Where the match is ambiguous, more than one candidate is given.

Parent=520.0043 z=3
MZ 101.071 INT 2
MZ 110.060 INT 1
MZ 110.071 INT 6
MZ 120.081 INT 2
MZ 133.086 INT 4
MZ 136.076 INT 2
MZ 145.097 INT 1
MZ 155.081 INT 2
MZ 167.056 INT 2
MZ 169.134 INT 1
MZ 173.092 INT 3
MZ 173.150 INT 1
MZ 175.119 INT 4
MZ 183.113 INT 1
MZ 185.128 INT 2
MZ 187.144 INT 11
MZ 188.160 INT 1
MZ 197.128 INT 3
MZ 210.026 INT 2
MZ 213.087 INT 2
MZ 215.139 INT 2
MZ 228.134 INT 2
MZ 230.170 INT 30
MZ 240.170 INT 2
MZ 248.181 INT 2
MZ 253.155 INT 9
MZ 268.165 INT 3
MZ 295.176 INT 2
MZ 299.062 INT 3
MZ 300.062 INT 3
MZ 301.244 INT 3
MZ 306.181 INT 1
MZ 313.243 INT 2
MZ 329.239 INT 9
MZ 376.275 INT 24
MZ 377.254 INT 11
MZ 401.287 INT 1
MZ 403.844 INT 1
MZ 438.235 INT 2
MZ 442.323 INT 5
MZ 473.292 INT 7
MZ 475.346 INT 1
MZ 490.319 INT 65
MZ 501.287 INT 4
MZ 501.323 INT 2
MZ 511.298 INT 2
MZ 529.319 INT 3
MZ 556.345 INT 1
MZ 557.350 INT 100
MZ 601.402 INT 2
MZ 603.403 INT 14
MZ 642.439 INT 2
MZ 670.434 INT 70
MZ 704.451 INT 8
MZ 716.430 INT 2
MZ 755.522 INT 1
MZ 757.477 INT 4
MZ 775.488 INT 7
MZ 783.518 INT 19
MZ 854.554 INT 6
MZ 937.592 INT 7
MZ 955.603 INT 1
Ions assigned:
376.275 → y1
490.319 → y2
603.403 → y3
704.451 → y4
775.488 → y5
329.239 → b1
442.323 → b2
557.350 → b3
670.434 → b4
783.518 → b5
854.554 → b6
955.603 → b7
473.292 → y2-17
757.477 → y5-18
937.592 → b7-18
301.244 → a1
642.439 → a4
755.522 → a5
145.097 → int. AT-28
155.081 → int. AT-18
173.092 → int. AT
185.128 → int. IA
187.144 → int. TI-28
197.128 → int. TI-18
215.139 → int. TI
228.134 → int. IN
230.170 → whole tag
Best candidate: (+229.16)-VLDIIATINK(+229.16)
Probability: 99%
Modifications: a TMT 6/10/11-plex tag on the N-terminus and a TMT 6/10/11-plex tag on K10 | Calculated mass: 1556.9907 Da | Precursor mass error: +0.2 ppm | Matched intensity: 82% | Bonds covered: 9 of 9 | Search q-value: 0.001 | Protein match: Beta-hexosaminidase subunit beta (HEXB, P07686) | Protein positions: 391-400 | Species: Homo sapiens

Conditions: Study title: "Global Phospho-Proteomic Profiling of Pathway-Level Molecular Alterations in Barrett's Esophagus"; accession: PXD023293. The origin of the sample is Homo sapiens. Enzymatic digestion was performed using trypsin. The peptides were measured on Q Exactive HF-X. Fragments with a clear isotope pattern were recalculated as singly charged ions.